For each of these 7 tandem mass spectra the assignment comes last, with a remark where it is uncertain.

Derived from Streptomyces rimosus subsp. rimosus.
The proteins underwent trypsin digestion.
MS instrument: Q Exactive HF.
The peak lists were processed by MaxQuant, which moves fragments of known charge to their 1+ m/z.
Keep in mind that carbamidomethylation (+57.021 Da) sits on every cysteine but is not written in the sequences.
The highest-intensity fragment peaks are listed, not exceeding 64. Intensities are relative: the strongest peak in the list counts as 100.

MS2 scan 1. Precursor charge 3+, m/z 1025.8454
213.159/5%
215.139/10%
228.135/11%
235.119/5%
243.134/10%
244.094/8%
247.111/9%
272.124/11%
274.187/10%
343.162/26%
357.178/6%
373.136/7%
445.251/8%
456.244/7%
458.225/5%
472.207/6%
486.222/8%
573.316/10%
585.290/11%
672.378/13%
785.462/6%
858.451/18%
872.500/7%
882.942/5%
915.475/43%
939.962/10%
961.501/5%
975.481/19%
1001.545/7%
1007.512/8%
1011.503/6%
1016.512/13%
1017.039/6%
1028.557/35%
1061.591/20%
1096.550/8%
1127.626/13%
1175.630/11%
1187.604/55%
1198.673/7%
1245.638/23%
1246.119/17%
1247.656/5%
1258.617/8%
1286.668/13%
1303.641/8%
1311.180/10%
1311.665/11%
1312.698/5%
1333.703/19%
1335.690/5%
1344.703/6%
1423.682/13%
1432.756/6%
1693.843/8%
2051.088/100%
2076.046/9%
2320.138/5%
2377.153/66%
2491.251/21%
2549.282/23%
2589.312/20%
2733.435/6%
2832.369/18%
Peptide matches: no peptide assigned

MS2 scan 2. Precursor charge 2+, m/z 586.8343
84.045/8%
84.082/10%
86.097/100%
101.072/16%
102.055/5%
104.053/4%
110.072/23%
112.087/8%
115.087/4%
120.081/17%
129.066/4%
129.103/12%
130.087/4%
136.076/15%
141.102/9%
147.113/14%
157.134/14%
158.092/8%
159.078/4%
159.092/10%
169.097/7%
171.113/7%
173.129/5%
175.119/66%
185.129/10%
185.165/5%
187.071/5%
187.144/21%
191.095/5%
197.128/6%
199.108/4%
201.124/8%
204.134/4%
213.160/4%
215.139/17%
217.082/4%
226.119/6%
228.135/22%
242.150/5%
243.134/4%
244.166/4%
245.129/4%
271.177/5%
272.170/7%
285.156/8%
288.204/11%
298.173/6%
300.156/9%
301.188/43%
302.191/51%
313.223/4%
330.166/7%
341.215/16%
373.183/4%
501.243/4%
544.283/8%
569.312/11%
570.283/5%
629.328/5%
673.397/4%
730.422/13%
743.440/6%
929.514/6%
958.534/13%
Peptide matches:
- TLDLGALVAGSR 65%
Assigned peaks: 86.097 L/I immonium, 112.087 R-NH3 immonium, 158.092 y1-NH3+, 175.119 y1+, 187.144 a2+, 197.128 b2-H2O+, 215.139 b2+, 228.135 int VAG, 242.150 int LGA, 330.166 b3+, 373.183 y4-NH3+, 673.397 y7+, 730.422 y8+, 958.534 y10+

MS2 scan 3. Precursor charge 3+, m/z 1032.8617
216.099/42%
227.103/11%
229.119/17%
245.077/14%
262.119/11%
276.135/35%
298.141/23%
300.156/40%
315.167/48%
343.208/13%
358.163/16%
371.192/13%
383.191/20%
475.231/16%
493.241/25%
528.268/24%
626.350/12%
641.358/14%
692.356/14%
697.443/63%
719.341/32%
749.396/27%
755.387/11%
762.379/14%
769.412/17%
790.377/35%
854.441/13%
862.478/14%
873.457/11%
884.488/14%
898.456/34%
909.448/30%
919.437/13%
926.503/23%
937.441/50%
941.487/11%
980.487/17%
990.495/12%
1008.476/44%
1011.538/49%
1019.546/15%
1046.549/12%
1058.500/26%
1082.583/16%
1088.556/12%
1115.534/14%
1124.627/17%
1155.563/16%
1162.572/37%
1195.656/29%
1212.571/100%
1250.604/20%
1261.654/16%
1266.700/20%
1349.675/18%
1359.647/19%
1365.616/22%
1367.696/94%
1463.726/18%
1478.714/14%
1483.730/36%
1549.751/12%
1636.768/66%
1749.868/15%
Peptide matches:
- ALDLDLGAELLAALDEIFPGPGPSPEAFAW at M+1 90%
Assigned peaks: 276.135 y2+, 298.141 int PEA, 300.156 b3+, 358.163 int LDE, 371.192 int LGAE, 493.241 int PGPGPS, 528.268 b5+, 641.358 b6+, 769.412 b8+, 898.456 b9+, 1011.538 b10+, 1058.500 y10+, 1124.627 b11+, 1195.656 b12+, 1212.571 y12+, 1266.700 b13+, 1359.647 y13+

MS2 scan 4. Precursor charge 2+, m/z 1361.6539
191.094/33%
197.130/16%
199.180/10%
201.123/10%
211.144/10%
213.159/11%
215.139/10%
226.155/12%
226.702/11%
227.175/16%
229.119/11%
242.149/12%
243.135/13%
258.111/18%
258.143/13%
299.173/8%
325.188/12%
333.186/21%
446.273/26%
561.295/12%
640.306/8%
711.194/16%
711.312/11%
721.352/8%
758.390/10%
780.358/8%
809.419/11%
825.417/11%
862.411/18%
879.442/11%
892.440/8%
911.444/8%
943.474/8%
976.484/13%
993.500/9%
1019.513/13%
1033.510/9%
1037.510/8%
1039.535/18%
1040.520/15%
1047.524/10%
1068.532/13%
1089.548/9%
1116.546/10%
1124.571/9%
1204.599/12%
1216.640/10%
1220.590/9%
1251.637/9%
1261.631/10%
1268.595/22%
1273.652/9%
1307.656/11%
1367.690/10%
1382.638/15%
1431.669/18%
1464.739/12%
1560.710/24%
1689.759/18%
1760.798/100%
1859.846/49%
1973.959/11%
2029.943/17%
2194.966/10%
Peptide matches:
- GQLTEYGLVAEEYGGDTMFVDISAR at M+1 90%
Assigned peaks: 299.173 b3+, 333.186 y3+, 446.273 y4+, 561.295 y5+, 943.474 b9-H2O+, 1039.535 y9+, 1268.595 y12+, 1431.669 y13+, 1560.710 y14+, 1689.759 y15+, 1760.798 y16+, 1859.846 y17+, 2029.943 y19+

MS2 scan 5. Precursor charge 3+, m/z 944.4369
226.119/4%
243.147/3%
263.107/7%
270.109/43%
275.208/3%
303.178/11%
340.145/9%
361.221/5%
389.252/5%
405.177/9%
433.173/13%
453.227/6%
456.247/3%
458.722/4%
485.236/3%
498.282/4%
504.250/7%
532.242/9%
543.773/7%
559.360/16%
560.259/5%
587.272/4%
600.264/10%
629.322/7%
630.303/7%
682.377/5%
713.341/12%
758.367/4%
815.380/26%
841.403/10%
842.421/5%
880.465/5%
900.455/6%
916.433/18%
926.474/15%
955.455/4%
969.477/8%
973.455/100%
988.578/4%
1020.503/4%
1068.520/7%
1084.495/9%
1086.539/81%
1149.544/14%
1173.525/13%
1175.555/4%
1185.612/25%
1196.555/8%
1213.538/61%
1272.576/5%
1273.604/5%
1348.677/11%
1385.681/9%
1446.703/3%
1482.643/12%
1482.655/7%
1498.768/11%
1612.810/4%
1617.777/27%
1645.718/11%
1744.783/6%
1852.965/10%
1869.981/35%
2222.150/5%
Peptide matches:
- AMHLM(+15.99)LQQDEPGDYVIGTGEMHSVR at M+1 99%
Assigned peaks: 270.109 int PGD, 340.145 b3+, 361.221 y3+, 433.173 int PGDY, 453.227 b4+, 458.722 y8++, 485.236 b8++, 498.282 y4+, 532.242 int PGDYV, 543.773 y10++, 600.264 b5+, 629.322 y5+, 713.341 b6+, 758.367 y6+, 815.380 y7+, 841.403 b7+, 916.433 y8+, 955.455 y9-H2O+, 969.477 b8+, 973.455 y9+, 1020.503 b9-CH4SO+, 1068.520 y10-H2O+, 1084.495 b9+, 1086.539 y10+, 1149.544 b10-CH4SO+, 1185.612 y11+, 1213.538 b10+, 1348.677 y12+, 1482.643 b13+, 1617.777 y15+, 1645.718 b14+, 1744.783 b15+

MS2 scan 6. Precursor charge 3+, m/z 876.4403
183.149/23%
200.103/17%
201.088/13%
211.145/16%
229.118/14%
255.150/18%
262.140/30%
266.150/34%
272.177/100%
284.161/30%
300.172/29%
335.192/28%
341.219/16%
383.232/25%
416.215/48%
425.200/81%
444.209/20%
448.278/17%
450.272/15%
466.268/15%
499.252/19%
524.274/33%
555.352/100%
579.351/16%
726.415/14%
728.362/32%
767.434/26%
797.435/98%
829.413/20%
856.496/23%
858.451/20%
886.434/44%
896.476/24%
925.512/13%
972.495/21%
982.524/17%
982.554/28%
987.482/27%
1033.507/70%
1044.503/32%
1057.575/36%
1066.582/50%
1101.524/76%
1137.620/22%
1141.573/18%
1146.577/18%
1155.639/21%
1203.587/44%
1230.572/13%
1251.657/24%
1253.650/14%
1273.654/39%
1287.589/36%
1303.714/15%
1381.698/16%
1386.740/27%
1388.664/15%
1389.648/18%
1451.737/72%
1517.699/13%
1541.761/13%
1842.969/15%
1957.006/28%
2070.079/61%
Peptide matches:
- ALPSVVTIEAQGATGEGGTGTGFVYDK at M+2 85%
Assigned peaks: 262.140 y2+, 266.150 int PSV-H2O, 284.161 int PSV, 383.232 int PSVV, 425.200 y3+, 450.272 b5-H2O+, 524.274 y4+, 728.362 y6+, 829.413 y7+, 886.434 y8+, 987.482 y9+, 1044.503 y10+, 1101.524 y11+, 1230.572 y12+, 1287.589 y13+

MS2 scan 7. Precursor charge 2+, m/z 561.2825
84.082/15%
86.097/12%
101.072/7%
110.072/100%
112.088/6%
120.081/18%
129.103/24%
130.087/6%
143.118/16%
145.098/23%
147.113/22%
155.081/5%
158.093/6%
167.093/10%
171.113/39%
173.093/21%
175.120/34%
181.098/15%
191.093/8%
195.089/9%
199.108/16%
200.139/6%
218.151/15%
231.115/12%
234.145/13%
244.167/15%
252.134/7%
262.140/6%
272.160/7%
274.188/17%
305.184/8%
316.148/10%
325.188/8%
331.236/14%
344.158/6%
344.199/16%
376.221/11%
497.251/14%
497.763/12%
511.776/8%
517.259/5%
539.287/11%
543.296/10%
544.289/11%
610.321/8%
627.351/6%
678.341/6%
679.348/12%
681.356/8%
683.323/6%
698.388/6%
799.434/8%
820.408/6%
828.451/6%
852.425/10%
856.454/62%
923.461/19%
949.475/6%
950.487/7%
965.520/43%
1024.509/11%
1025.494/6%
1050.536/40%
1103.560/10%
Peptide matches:
- PTAGNAAYAASK 90%
Assigned peaks: 84.082 K-NH3 immonium, 129.103 y1-H2O+, 130.087 y1-NH3+, 147.113 y1+, 171.113 a2+, 181.098 b2-H2O+, 199.108 b2+, 234.145 y2+, 252.134 b3-H2O+, 305.184 y3+, 344.158 int TAGN, 376.221 y4+, 539.287 y5+, 610.321 y6+, 681.356 y7+, 852.425 y9+, 923.461 y10+, 1024.509 y11+